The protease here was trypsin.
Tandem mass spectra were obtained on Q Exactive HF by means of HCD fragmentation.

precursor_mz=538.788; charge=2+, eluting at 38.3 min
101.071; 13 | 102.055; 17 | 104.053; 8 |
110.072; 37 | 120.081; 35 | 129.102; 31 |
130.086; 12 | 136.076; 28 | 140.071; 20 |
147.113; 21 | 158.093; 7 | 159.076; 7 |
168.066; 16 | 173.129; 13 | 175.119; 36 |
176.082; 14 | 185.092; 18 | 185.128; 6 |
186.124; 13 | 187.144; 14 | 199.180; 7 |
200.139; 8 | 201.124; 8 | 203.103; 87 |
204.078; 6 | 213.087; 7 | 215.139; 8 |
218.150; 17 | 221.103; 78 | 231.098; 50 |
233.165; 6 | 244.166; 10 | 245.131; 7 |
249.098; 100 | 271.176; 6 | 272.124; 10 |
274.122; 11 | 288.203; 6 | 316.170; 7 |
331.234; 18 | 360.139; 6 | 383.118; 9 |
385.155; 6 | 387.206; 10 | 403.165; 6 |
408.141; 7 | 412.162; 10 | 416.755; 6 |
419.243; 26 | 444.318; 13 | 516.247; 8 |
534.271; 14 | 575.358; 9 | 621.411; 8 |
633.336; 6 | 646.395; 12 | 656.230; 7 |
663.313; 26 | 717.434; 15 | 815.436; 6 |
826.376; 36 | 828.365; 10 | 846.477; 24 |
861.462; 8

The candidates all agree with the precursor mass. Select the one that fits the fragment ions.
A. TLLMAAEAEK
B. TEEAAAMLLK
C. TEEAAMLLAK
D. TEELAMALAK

Candidate C, TEEAAMLLAK. For the b and y ions, the match counts are 2 for A, 7 for B, 10 for C and 7 for D.

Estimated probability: 99%
Interpreted peaks:
102.055 → Imm-E
104.053 → Imm-M
129.102 → y1-H2O+
130.086 → y1-NH3+
147.113 → y1+
200.139 → y2-H2O+
201.124 → y2-NH3+
203.103 → a2+
213.087 → b2-H2O+
218.150 → y2+
231.098 → b2+
272.124 → internal EAA
274.122 → internal AAM
316.170 → internal AML
331.234 → y3+
360.139 → b3+
387.206 → internal AAML
403.165 → internal EAAM
444.318 → y4+
575.358 → y5+
646.395 → y6+
717.434 → y7+
846.477 → y8+